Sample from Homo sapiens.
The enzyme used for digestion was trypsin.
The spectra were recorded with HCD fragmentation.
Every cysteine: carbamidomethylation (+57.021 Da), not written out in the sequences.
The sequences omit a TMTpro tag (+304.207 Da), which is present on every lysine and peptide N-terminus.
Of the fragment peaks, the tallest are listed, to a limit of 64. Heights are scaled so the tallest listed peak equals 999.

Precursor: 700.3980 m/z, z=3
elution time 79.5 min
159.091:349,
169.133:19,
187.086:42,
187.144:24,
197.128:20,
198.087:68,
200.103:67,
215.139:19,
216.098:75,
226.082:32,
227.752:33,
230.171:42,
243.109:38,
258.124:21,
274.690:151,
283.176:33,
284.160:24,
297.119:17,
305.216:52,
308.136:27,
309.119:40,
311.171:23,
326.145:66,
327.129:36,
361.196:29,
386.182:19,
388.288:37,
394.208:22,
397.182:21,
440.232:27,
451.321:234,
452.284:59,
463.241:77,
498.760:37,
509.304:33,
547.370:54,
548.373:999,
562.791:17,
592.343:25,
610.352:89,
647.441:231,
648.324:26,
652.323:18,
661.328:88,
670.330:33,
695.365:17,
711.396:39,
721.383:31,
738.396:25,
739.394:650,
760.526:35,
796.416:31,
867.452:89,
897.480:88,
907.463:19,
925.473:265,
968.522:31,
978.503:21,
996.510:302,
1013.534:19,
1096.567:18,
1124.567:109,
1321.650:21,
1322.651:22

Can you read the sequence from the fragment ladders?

From precursor m/z 700.3980 and charge 3+, the neutral mass comes to 2098.172 Da.

For the y series, read from the C-terminus and start from water plus a proton (19.018):
y1 451.321: +432.303 = K(+304.21)
y2 548.373: +97.052 = P
y3 647.441: +99.068 = V
y4 760.526: +113.085 = L/I
Interval from the last y ion to the full peptide (MH+): 1338.65 = an open gap

b series, N-terminal end first, starting from the mass of a proton (1.007):
b1 452.284: +451.277 = F with the terminal +304.21
b2 509.304: +57.020 = G
b3 610.352: +101.048 = T
b4 739.394: +129.042 = E
b5 925.473: +186.079 = W
b6 996.510: +71.037 = A
b7 1124.567: +128.057 = Q

Joining the ladders at b 1124.567 and y 760.526: 215.09 = a gap, perhaps N + T, or Q + S

Result: FGTEWAQ[215.09]LVPK, incomplete where a mass is shown. L is written for L/I.

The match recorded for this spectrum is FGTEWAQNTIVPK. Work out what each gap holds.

NT accounts for the 215.09 gap (calc. 215.091).
Its calculated mass is 2098.171 Da, and the precursor gives 2098.172.

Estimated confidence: 0.99
Ions assigned: {"Imm-W": 159.091, "internal VP-CO": 169.133, "internal TI-CO": 187.144, "internal VP": 197.128, "internal NT-H2O": 198.087, "internal AQ": 200.103, "internal TI": 215.139, "internal NT": 216.098, "internal QN": 243.109, "internal WA": 258.124, "y2²⁺": 274.690, "whole tag": 305.216, "internal WAQ": 386.182, "y1": 451.321, "b1": 452.284, "b2": 509.304, "y2": 548.373, "b3-H2O": 592.343, "b3": 610.352, "y3": 647.441, "a4": 711.396, "b4-H2O": 721.383, "b4": 739.394, "y4": 760.526, "a5": 897.480, "b5-H2O": 907.463, "b5": 925.473, "a6": 968.522, "b6-H2O": 978.503, "b6": 996.510, "b7": 1124.567, "b9-H2O": 1321.650, "b9-H2O isotope": 1322.651}